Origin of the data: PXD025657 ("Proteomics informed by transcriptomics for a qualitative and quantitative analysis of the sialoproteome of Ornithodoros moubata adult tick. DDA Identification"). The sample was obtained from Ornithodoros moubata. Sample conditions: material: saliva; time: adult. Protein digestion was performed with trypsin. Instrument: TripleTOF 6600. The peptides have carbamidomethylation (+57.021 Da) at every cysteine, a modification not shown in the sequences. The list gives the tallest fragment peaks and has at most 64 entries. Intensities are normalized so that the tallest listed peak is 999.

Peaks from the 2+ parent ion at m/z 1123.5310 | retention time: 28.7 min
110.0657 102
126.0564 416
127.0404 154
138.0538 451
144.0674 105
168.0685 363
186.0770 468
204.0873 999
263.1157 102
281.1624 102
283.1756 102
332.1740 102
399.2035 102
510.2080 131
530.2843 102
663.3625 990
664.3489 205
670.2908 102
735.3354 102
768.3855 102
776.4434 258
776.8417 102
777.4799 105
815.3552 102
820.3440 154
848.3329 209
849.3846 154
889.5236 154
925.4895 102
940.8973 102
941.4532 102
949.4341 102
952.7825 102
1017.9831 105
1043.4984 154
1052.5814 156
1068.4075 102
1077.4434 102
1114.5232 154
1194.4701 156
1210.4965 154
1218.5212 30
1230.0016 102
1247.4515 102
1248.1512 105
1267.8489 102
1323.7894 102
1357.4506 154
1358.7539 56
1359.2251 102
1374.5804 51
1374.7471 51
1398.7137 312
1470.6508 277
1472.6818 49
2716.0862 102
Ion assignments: 663.3625 (y6) | 776.4434 (y7 +L) | 889.5236 (y8 +I) | 1052.5814 (y9 +Y) | 1398.7137 (y12 +SCV) | 768.3855 (y13^2 +H) | 848.3329 (b7) | 1194.4701 (b10 +SCV) | 820.3440 (a7) | 1114.5232 (p-H2O^2)
Peptide: TTYTDEHSCVYILPPHGQK [strong, 90%]
Elemental formula: C99H148N26O32S
Monoisotopic mass: 2245.0474 Da
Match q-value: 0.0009
Source protein: Salivary lipocalin (TSGP1, F6K8G8)
Species: Ornithodoros moubata
Precursor neutral mass: 2245.047 Da
Residues the ladder does not order: T1-E6, S8-V10, P14-K19